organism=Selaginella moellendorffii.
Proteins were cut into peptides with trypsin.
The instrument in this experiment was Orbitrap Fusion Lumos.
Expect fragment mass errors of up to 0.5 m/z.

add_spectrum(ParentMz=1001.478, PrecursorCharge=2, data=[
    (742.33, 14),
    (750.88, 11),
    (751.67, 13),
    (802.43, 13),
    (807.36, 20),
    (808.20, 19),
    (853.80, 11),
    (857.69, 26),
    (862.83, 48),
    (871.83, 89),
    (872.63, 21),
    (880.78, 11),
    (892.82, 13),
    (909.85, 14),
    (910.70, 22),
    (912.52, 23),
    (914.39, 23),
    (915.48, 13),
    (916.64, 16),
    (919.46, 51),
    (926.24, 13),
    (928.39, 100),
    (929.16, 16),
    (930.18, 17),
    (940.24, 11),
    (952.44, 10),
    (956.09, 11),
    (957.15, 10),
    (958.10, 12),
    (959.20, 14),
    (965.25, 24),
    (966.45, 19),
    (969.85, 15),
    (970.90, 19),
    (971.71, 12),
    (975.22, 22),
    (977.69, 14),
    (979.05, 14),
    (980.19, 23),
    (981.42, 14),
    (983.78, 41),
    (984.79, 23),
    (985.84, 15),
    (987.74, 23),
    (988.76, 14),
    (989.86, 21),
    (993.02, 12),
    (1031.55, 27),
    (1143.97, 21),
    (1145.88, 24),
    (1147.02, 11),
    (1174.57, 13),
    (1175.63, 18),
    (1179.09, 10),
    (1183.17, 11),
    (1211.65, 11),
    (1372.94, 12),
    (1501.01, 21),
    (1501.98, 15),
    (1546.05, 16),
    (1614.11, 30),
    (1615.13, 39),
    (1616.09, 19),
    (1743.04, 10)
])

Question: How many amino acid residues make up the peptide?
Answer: Residue count: 18.

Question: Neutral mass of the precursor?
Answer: Mass (neutral) 2000.941 Da, computed as (m/z − 1.00728) × 2.

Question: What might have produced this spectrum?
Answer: LETITDKDDGGPEEIQIE (prob. 99%)

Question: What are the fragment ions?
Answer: 928.39 [b17^2], 871.83 [b16^2 or y16-18^2], 862.83 [b16-18^2], 1614.11 [b15], 1031.55 [b9], 857.69 [y7], 1145.88 [b11], 1501.01 [b14], 1546.05 [y14], 916.64 [b8], 1501.98 [b14 M+1], 1147.02 [b11 M+1], 880.78 [y16^2], 1743.04 [y16-17]

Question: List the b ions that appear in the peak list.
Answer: b8, b9, b11, b14, b15 and b17.

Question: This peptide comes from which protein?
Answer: Uncharacterized protein (SELMODRAFT_101447, D8RTJ0), residues 69 to 86; number of other genes with the same peptide: 1.